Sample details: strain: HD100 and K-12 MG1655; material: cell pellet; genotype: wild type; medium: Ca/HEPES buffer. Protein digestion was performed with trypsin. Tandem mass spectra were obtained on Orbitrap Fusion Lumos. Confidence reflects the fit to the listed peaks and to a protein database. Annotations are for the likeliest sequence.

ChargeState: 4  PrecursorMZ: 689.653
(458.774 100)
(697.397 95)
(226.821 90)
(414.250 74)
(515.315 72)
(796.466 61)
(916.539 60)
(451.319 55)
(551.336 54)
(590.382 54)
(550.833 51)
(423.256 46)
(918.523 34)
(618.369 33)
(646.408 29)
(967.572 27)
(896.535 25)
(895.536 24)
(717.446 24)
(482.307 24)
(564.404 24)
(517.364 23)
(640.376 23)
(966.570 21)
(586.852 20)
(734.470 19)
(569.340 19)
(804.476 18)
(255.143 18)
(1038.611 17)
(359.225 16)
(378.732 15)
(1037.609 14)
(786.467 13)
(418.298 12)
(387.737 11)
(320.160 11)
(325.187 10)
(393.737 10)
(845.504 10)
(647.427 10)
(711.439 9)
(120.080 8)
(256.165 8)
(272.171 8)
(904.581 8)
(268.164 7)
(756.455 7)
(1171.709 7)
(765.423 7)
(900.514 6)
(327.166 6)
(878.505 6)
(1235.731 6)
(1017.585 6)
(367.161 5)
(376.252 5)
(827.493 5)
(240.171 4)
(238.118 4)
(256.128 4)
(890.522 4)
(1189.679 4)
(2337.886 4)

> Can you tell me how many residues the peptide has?
21 amino acid residues.

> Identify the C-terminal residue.
Lysine, written K.

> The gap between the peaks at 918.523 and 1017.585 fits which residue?
The peaks are 99.062 apart, matching valine (V) with residue mass 99.068.

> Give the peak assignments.
451.319 y1; 564.404 y2; 711.439 y3; 1235.731 y9; 618.369 y9 2+; 418.298 b1; 517.364 b2; 646.408 b3; 717.446 b4; 804.476 b5; 918.523 b6; 1017.585 b7; 1189.679 b9; 734.470 y4-CH4SO; 904.581 y6-CH4SO; 786.467 b5-H2O; 900.514 b6-H2O; 890.522 a6; 268.164 internal-PGI; 320.160 internal-TAF; 325.187 internal-PGIG; 120.080 immonium F

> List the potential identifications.
(tmtpro)-LVEASNVTAFLAPGIGISM(ox)IK(tmtpro)
Reliability: 99%
Likely co-fragmented peptide: (tmtpro)-ALTPSAALAAVVGASPLPR/3 at m/z 689.41, with 272.171 y2; 482.307 y4; 569.340 y5; 590.382 b3; 640.376 y6; 697.397 y7; 796.466 y8; 845.504 b6; 895.536 y9; 916.539 b7; 966.570 y10; 1037.609 y11